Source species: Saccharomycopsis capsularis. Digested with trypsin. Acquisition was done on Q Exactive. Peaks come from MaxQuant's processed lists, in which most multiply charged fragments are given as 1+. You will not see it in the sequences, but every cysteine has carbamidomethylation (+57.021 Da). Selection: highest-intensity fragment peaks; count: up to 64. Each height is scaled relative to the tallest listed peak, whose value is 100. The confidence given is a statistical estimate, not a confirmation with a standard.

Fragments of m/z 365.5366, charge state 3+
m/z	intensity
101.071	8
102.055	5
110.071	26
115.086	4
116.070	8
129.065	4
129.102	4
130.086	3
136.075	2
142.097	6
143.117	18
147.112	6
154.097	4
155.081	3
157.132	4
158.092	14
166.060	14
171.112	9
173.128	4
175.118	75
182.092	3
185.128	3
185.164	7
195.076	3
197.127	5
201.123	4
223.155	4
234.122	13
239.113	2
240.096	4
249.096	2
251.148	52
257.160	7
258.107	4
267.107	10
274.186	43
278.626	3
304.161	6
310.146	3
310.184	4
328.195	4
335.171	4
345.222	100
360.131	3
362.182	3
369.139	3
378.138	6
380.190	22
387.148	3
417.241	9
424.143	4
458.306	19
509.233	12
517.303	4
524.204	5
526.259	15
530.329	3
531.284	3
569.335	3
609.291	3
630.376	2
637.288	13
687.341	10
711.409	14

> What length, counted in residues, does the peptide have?
It has 9 residues.

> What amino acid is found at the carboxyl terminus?
Arginine, symbol R.

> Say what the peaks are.
ion	m/z
imm. Q	101.07
imm. E	102.06
imm. H	110.07
int(AV-CO)	143.12
int(LA-CO)	157.13
y(1)-NH3	158.09
int(AV)	171.11
y(1)	175.12
int(LA)	185.13
a(2)	223.16
int(HE-CO)	239.11
int(EQ-H2O)	240.10
int(HE-H2O)	249.10
b(2)	251.15
y(2)-NH3	257.16
int(EQ)	258.11
int(HE)	267.11
y(2)	274.19
b(5)-H2O 2+	310.15
y(3)-NH3	328.20
y(3)	345.22
b(3)-H2O	362.18
int(EEQ-H2O)	369.14
b(3)	380.19
int(EEQ)	387.15
y(4)	458.31
b(4)	509.23
int(HEEQ)	524.20
y(5)-NH3	569.34
a(5)	609.29
b(5)	637.29

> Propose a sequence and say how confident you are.
IHEEQLAVR
Assignment confidence: firm, 99%